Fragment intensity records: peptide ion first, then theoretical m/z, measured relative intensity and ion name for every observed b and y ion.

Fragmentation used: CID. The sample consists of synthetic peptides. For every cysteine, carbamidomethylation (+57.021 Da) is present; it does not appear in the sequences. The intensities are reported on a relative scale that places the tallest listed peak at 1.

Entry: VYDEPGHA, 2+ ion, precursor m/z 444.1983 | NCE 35
227.114 ... 0.01 y2
263.139 ... 0.32 b2
378.166 ... 0.09 b3
381.188 ... 0.16 y4
394.664 ... 0.05 y7(2+)
399.674 ... 0.03 b7(2+)
507.209 ... 0.08 b4
510.231 ... 0.08 y5
625.258 ... 1.00 y6
788.321 ... 0.07 y7

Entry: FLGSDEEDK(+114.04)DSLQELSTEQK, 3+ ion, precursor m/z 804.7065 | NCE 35
261.160 ... 0.10 b2
275.171 ... 0.04 y2
318.181 ... 0.02 b3
404.214 ... 0.04 y3
405.213 ... 0.03 b4
481.743 ... 0.04 y8(2+)
505.262 ... 0.18 y4
520.240 ... 0.04 b5
538.285 ... 0.01 y9(2+)
568.249 ... 0.02 b9(2+)
581.801 ... 0.01 y10(2+)
592.294 ... 0.42 y5
625.762 ... 0.04 b10(2+)
649.283 ... 0.03 b6
669.278 ... 0.03 b11(2+)
705.378 ... 0.33 y6
725.820 ... 0.15 b12(2+)
760.384 ... 0.11 y12(2+)
778.325 ... 0.08 b7
789.850 ... 0.11 b13(2+)
817.897 ... 0.05 y13(2+)
834.420 ... 0.33 y7
854.371 ... 0.23 b14(2+)
882.418 ... 0.09 y14(2+)
893.352 ... 0.08 b8
910.913 ... 0.20 b15(2+)
946.940 ... 0.11 y15(2+)
954.429 ... 0.09 b16(2+)
962.479 ... 0.30 y8
1004.953 ... 0.16 b17(2+)
1047.969 ... 0.07 y17(2+)
1069.474 ... 0.07 b18(2+)
1075.563 ... 0.05 y9
1076.480 ... 1.00 y18(2+)
1133.503 ... 0.11 b19(2+)
1135.490 ... 0.04 b9
1162.595 ... 0.05 y10
1250.517 ... 0.03 b10
1277.622 ... 0.03 y11
1337.549 ... 0.02 b11
1450.633 ... 0.05 b12
1519.760 ... 0.01 y12

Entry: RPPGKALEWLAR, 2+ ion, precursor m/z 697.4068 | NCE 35
254.161 ... 0.06 b2
518.290 ... 0.06 b9(2+)
536.330 ... 0.06 b5
545.319 ... 0.88 y4
570.830 ... 0.16 y10(2+)
574.832 ... 0.09 b10(2+)
607.367 ... 0.06 b6
610.351 ... 0.06 b11(2+)
619.356 ... 1.00 y11(2+)
674.362 ... 0.09 y5
720.452 ... 0.06 b7
787.446 ... 0.06 y6
849.494 ... 0.69 b8
858.483 ... 0.12 y7
986.578 ... 0.06 y8
1035.573 ... 0.06 b9
1043.600 ... 0.09 y9
1140.652 ... 0.25 y10
1148.657 ... 0.09 b10
1219.695 ... 0.38 b11
1237.705 ... 0.69 y11

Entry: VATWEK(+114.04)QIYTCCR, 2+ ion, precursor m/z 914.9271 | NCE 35
272.160 ... 0.01 b3
335.150 ... 0.08 y2
415.214 ... 0.02 b6(2+)
458.240 ... 0.04 b4
479.243 ... 0.03 b7(2+)
495.180 ... 0.28 y3
587.282 ... 0.06 b5
596.228 ... 0.87 y4
617.317 ... 0.03 b9(2+)
621.790 ... 0.10 y8(2+)
667.841 ... 0.06 b10(2+)
686.311 ... 0.07 y9(2+)
747.856 ... 0.04 b11(2+)
759.291 ... 1.00 y5
779.350 ... 0.32 y10(2+)
829.420 ... 0.58 b6
865.393 ... 0.12 y12(2+)
872.375 ... 0.46 y6
957.479 ... 0.12 b7
1000.434 ... 0.41 y7
1070.563 ... 0.37 b8
1233.626 ... 0.40 b9
1242.572 ... 0.37 y8
1334.674 ... 0.17 b10
1371.614 ... 0.21 y9
1494.705 ... 0.02 b11
1557.694 ... 0.03 y10
1654.735 ... 0.07 b12
1658.741 ... 0.02 y11

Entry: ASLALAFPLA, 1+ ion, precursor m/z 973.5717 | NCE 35
300.192 ... 0.02 y3
447.260 ... 0.16 y4
456.282 ... 0.02 b5
518.297 ... 0.03 y5
527.319 ... 0.08 b6
631.381 ... 0.03 y6
674.387 ... 1.00 b7
702.419 ... 0.02 y7
771.440 ... 0.10 b8
815.503 ... 0.02 y8
884.524 ... 0.22 b9

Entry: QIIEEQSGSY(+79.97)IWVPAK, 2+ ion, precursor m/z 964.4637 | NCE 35
315.203 ... 0.88 y3
355.234 ... 0.04 b3
414.271 ... 0.26 y4
484.277 ... 0.09 b4
522.252 ... 0.07 y8(2+)
550.762 ... 0.02 y9(2+)
594.278 ... 0.01 y10(2+)
600.350 ... 0.24 y5
613.319 ... 0.07 b5
658.308 ... 0.06 y11(2+)
713.434 ... 0.16 y6
722.829 ... 0.05 y12(2+)
741.378 ... 0.14 b6
787.350 ... 0.06 y13(2+)
828.410 ... 0.10 b7
843.892 ... 0.20 y14(2+)
885.431 ... 0.19 b8
900.434 ... 0.32 y15(2+)
956.464 ... 0.39 y7
972.463 ... 0.02 b9
1043.496 ... 0.13 y8
1100.518 ... 0.31 y9
1187.550 ... 0.33 y10
1215.493 ... 0.09 b10
1315.608 ... 0.06 y11
1328.577 ... 0.15 b11
1444.651 ... 0.08 y12
1514.656 ... 0.14 b12
1573.693 ... 0.06 y13
1613.725 ... 1.00 b13
1686.777 ... 0.05 y14
1781.815 ... 0.04 b15

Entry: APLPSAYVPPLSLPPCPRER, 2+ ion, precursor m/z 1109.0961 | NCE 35
460.263 ... 0.04 y3
466.266 ... 0.03 b5
537.303 ... 0.03 b6
557.315 ... 0.07 y4
612.830 ... 0.03 y10(2+)
661.356 ... 0.04 y11(2+)
700.366 ... 0.11 b7
709.882 ... 0.38 y12(2+)
717.346 ... 0.04 y5
759.417 ... 0.05 y13(2+)
799.435 ... 0.24 b8
814.399 ... 0.04 y6
840.948 ... 0.14 y14(2+)
876.467 ... 0.12 y15(2+)
896.488 ... 0.08 b9
911.452 ... 0.49 y7
919.983 ... 0.24 y16(2+)
957.519 ... 0.05 b18(2+)
968.509 ... 1.00 y17(2+)
993.540 ... 0.08 b10
1022.040 ... 0.08 b19(2+)
1024.536 ... 0.17 y8
1025.051 ... 0.66 y18(2+)
1073.578 ... 0.21 y19(2+)
1111.568 ... 0.03 y9
1193.656 ... 0.01 b12
1306.741 ... 0.16 b13
1321.704 ... 0.08 y11
1403.793 ... 0.05 b14
1418.757 ... 0.67 y12
1500.846 ... 0.11 b15
1517.826 ... 0.08 y13
1680.889 ... 0.07 y14
1838.958 ... 0.03 y16
1914.031 ... 0.03 b18
1936.011 ... 0.04 y17

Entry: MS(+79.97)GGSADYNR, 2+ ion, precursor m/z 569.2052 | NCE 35
175.119 ... 0.41 y1
289.162 ... 0.21 y2
299.046 ... 0.15 b2
319.648 ... 0.03 y5(2+)
356.068 ... 0.08 b3
363.164 ... 0.07 y6(2+)
391.675 ... 0.05 y7(2+)
413.089 ... 0.17 b4
420.186 ... 0.08 y8(2+)
452.225 ... 1.00 y3
500.121 ... 0.25 b5
503.685 ... 0.19 y9(2+)
638.289 ... 0.47 y5
686.185 ... 0.28 b7
725.321 ... 0.33 y6
782.343 ... 0.16 y7
839.364 ... 0.35 y8
849.248 ... 0.03 b8
963.291 ... 0.36 b9
1006.363 ... 0.13 y9

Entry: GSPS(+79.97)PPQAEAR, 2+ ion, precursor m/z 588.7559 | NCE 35
246.156 ... 0.03 y2
375.199 ... 0.02 y3
384.704 ... 0.01 y7(2+)
409.112 ... 0.02 b4
446.236 ... 0.02 y4
468.203 ... 0.10 y8(2+)
516.729 ... 1.00 y9(2+)
560.245 ... 0.05 y10(2+)
574.294 ... 0.14 y5
671.347 ... 0.02 y6
731.276 ... 0.02 b7
768.400 ... 0.08 y7
935.398 ... 0.01 y8
1002.393 ... 0.01 b10

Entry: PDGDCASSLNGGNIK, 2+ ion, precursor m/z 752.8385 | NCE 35
213.087 ... 0.01 b2
260.197 ... 0.04 y2
270.108 ... 0.10 b3
358.208 ... 0.06 y7(2+)
374.240 ... 0.06 y3
385.135 ... 0.46 b4
431.261 ... 0.10 y4
445.241 ... 0.03 y9(2+)
488.283 ... 0.31 y5
545.166 ... 0.13 b5
560.774 ... 0.09 y11(2+)
602.326 ... 0.50 y6
616.203 ... 0.21 b6
618.288 ... 0.11 y12(2+)
646.799 ... 0.13 y13(2+)
703.235 ... 0.26 b7
704.312 ... 0.24 y14(2+)
715.410 ... 0.41 y7
790.267 ... 0.09 b8
802.442 ... 0.57 y8
889.474 ... 1.00 y9
903.351 ... 0.09 b9
960.511 ... 0.57 y10
1017.394 ... 0.36 b10
1074.416 ... 0.07 b11
1120.542 ... 0.69 y11
1131.437 ... 0.04 b12
1235.568 ... 0.09 y12
1245.480 ... 0.13 b13
1292.590 ... 0.27 y13
1358.564 ... 0.10 b14
1407.617 ... 0.14 y14

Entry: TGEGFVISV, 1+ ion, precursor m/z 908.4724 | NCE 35
288.119 ... 0.02 b3
345.140 ... 0.02 b4
417.271 ... 0.10 y4
492.209 ... 0.09 b5
564.339 ... 0.02 y5
591.277 ... 0.56 b6
621.361 ... 0.03 y6
704.361 ... 1.00 b7
750.403 ... 0.03 y7
791.393 ... 0.50 b8
807.425 ... 0.02 y8